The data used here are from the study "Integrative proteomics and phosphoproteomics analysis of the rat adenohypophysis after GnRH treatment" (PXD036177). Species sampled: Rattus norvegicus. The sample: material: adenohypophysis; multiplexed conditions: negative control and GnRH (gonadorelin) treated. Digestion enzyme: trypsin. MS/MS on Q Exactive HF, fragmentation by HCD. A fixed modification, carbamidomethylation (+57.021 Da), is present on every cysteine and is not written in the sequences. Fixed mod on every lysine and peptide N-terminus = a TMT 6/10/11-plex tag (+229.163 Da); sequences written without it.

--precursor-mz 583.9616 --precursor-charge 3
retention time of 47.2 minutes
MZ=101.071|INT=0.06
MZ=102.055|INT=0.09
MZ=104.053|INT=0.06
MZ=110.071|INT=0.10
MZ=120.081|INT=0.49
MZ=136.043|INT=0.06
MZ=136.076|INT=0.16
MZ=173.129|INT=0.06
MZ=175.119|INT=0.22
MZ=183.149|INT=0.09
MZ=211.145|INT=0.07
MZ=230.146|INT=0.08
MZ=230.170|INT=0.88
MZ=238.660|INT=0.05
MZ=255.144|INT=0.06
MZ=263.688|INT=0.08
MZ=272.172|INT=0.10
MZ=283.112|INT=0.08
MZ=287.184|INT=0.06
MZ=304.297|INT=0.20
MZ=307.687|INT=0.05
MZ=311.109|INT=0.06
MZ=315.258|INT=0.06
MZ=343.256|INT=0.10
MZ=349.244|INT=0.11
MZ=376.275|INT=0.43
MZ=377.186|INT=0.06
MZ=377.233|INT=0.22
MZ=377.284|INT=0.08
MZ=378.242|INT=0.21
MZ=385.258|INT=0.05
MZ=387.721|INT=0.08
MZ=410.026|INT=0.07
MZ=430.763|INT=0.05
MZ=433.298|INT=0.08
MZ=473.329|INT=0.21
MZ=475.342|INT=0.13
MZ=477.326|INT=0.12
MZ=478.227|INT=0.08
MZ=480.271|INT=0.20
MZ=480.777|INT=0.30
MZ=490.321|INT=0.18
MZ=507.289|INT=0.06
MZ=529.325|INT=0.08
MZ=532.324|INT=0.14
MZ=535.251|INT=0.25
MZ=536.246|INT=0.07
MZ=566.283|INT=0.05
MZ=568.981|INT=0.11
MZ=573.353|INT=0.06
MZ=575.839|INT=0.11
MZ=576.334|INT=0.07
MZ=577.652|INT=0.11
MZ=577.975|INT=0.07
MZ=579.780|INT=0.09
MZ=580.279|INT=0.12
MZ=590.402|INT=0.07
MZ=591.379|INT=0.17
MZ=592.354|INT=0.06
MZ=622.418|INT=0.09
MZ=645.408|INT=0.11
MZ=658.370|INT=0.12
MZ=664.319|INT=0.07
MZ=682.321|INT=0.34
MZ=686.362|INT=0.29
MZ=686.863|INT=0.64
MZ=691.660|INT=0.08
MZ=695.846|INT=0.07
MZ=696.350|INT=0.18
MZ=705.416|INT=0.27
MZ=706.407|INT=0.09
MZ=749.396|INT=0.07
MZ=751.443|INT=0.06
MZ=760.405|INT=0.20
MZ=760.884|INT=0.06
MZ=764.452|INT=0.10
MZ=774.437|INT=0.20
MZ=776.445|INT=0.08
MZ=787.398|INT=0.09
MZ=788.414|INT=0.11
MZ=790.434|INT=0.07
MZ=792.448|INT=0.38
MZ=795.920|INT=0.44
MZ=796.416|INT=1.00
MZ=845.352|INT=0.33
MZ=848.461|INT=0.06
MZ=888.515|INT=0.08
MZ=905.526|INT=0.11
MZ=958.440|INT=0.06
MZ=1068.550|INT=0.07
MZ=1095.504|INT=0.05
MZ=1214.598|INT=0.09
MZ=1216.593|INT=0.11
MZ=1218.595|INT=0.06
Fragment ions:
y1: 175.12
y4: 478.23
y5: 535.25
y6: 682.32
y7: 845.35
y8: 958.44
b1: 343.26
b2: 490.32
b3: 591.38
b4: 705.42
b5: 792.45
b6: 905.53
b7: 1068.55
b3-H2O: 573.35
b5-H2O: 774.44
b6-NH3: 888.52
a1: 315.26
a5: 764.45
Imm-M: 104.05
Imm-F: 120.08
intact tag: 230.17
Candidates, best first: {"IFTNSLM[+31.9898]FGTSDR": "good"}
Elemental formula: C73[13C]4H121N18[15N]O25S; Theoretical neutral mass: 1748.8606 Da; Source protein: Somatotropin (Gh1, P01244); Protein's organism: Rattus norvegicus; Order taken from the database: T10-D12